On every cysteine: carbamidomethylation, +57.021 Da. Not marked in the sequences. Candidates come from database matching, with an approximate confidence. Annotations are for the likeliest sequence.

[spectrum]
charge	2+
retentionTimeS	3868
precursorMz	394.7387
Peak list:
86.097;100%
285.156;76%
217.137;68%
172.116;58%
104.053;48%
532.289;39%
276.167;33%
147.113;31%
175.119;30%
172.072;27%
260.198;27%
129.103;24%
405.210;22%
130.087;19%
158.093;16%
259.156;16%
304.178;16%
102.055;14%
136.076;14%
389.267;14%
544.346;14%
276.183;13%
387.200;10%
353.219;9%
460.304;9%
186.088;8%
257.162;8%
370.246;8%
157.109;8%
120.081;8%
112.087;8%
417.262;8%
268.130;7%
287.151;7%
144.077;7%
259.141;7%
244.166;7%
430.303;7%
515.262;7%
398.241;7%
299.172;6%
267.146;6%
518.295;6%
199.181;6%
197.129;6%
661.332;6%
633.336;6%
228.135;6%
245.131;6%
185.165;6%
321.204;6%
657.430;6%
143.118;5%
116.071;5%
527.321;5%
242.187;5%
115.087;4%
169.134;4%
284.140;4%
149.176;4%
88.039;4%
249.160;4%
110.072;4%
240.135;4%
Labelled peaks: 86.097 immonium L/I | 104.053 immonium M | 129.103 y1-H2O | 130.087 y1-NH3 | 147.113 y1 | 217.137 a2 | 242.187 y2-H2O | 245.131 b2 | 260.198 y2 | 285.156 internal ING | 398.241 internal INGL | 430.303 y4 | 527.321 y5-NH3 | 544.346 y5 | 657.430 y6
Putative peptide: MINGLLK, moderate, 70%; or MINGLIK, very weak, 25%
Observed mass: 787.463 Da
Probably mixed in: RFIDELETR [z=3] - 175.119 y1 | 276.167 y2 | 304.178 b2 | 405.210 y3 | 417.262 b3 | 518.295 y4 | 532.289 b4 | 661.332 b5

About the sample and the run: The sample analysed here came from Fusobacterium nucleatum subsp. nucleatum ATCC 23726. The sample: strain: ATCC 23726; material: cells; genome: NZ_CP028109.1. Digest: trypsin. The spectra come from Orbitrap Fusion, and fragmentation was by HCD.